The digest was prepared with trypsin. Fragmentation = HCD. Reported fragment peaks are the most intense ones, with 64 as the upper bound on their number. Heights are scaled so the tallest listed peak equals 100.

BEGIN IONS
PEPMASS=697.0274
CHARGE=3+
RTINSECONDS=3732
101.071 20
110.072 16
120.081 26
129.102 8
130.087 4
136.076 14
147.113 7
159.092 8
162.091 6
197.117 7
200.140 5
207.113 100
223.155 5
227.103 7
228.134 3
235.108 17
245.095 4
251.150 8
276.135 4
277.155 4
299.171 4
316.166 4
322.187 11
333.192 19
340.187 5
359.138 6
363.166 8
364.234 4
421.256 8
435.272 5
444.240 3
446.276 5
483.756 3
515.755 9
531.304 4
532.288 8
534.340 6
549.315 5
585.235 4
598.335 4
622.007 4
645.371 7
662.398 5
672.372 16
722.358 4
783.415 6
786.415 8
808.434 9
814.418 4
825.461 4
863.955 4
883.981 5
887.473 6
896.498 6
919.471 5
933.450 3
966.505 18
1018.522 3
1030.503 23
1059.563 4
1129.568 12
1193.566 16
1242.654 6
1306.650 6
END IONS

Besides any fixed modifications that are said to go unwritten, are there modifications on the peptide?
The answer is yes: oxidation on M11.

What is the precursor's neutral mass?
Subtract 1.00728 from the m/z and multiply the result by 3: 2088.060 Da.

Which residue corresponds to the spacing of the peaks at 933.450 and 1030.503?
Gap of 97.053 observed, consistent with residue mass 97.053 for proline (P).

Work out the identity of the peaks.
{"147.113": "y1 +K", "333.192": "y2 +W", "446.276": "y3 +I", "672.372": "y5 +PE", "786.415": "y6 +N", "933.450": "y7 +M[+15.9949]", "1030.503": "y8 +P", "515.755": "y8²⁺", "1193.566": "y9 +Y", "1306.650": "y10 +I", "722.358": "y11²⁺ +H", "814.418": "y13²⁺ +AL", "863.955": "y14²⁺ +V", "235.108": "b2 +SF", "363.166": "b3 +Q", "783.415": "b7", "896.498": "b8 +I", "1059.563": "b9 +Y", "129.102": "y1-H2O", "130.087": "y1-NH3", "316.166": "y2-NH3", "966.505": "y8-CH4SO", "483.756": "y8-CH4SO²⁺", "1129.568": "y9-CH4SO", "1242.654": "y10-CH4SO", "919.471": "y15-NH3²⁺", "207.113": "a2", "200.140": "int. QV-CO", "223.155": "int. LH-CO", "227.103": "int. PE", "228.134": "int. QV", "245.095": "int. PM[+15.9949]", "251.150": "int. LH", "276.135": "int. FQ", "277.155": "int. IY", "299.171": "int. QVA", "322.187": "int. ALH", "340.187": "int. PEI", "359.138": "int. PM[+15.9949]N", "364.234": "int. LHI", "421.256": "int. VALH", "435.272": "int. ALHI", "585.235": "int. PM[+15.9949]NPE", "101.071": "immonium Q", "110.072": "immonium H", "120.081": "immonium F", "136.076": "immonium Y", "159.092": "immonium W"}

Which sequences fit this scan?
{"SFQVALHIYPM[+15.9949]NPEIWK": "99%"}

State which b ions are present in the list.
b2, b3, b7, b8 and b9.